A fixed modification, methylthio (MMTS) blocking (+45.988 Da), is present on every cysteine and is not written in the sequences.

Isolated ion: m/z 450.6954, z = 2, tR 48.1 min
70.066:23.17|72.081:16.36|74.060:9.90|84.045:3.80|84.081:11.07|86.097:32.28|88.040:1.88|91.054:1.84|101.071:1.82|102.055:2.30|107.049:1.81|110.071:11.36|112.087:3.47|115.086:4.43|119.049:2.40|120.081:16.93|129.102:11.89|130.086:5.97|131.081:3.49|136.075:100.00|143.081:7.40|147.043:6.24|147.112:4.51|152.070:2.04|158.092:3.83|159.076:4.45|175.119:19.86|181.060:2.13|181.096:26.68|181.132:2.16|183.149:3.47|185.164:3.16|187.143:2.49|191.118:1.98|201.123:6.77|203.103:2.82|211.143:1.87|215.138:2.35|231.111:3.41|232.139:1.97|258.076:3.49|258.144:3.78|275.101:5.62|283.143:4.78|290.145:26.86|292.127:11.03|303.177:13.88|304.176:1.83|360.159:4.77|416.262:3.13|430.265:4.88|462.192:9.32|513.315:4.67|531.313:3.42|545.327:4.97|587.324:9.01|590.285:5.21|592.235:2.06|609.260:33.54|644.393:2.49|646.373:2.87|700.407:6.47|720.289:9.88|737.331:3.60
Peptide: YQFGDDR
Conf.: 99%
Formula: C39H53N11O14 | Monoisotopic mass: 899.3773 Da | Mass error: -1.2 ppm | Explained intensity: 46% | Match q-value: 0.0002 | Precursor neutral mass: 899.376 Da
Matched peaks: [(84.05, "imm Q-NH3"), (88.04, "imm D"), (101.07, "imm Q"), (112.09, "imm R-NH3"), (120.08, "imm F"), (136.08, "imm Y"), (158.09, "y_1-NH3+"), (175.12, "y_1+"), (275.10, "b_2-NH3+"), (290.15, "y_2+"), (292.13, "b_2+"), (360.16, "y_6-H2O++"), (462.19, "y_4+"), (592.24, "y_5-NH3+"), (609.26, "y_5+"), (720.29, "y_6-NH3+")]

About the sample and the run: The sample was obtained from Saccharomyces cerevisiae. Digestion protease: trypsin. Acquisition instrument: Q Exactive.